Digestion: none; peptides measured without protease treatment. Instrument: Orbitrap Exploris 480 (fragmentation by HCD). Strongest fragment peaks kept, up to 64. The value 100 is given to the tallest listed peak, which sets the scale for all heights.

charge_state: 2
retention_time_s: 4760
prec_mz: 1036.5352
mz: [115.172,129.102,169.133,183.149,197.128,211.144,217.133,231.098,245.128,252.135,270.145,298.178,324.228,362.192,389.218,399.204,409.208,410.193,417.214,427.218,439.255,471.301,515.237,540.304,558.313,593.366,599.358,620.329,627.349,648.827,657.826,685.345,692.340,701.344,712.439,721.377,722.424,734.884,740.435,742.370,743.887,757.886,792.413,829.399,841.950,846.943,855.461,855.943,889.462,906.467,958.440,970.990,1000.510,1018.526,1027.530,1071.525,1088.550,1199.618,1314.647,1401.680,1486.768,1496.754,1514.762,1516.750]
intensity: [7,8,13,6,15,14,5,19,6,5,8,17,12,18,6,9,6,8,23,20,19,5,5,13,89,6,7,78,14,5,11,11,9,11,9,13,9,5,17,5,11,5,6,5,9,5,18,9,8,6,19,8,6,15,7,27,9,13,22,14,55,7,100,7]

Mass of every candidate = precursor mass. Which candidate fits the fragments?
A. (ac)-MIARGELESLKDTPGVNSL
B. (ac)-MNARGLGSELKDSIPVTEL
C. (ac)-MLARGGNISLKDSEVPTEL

Option: B; peptide: (ac)-MNARGLGSELKDSIPVTEL. b and y ions matched in the spectrum: 4 for A, 18 for B and 9 for C.

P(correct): 99%
Fragment assignments: 169.133 = PV-CO internal | 183.149 = IP-CO internal | 197.128 = PV internal | 211.144 = IP internal | 231.098 = TE internal | 298.178 = SIP internal | 362.192 = y3 | 427.218 = PVTE internal | 515.237 = b4 | 540.304 = y5-H2O | 558.313 = y5 | 648.827 = b12-H2O++ | 657.826 = b12++ | 685.345 = b6 | 692.340 = b13-H2O++ | 701.344 = b13++ | 742.370 = b7 | 757.886 = b14++ | 829.399 = b8 | 846.943 = b16-H2O++ | 855.943 = b16++ | 906.467 = b17++ | 958.440 = b9 | 970.990 = b18++ | 1027.530 = precursor-H2O++ | 1071.525 = b10 | 1199.618 = b11 | 1314.647 = b12 | 1401.680 = b13 | 1486.768 = a14 | 1496.754 = b14-H2O | 1514.762 = b14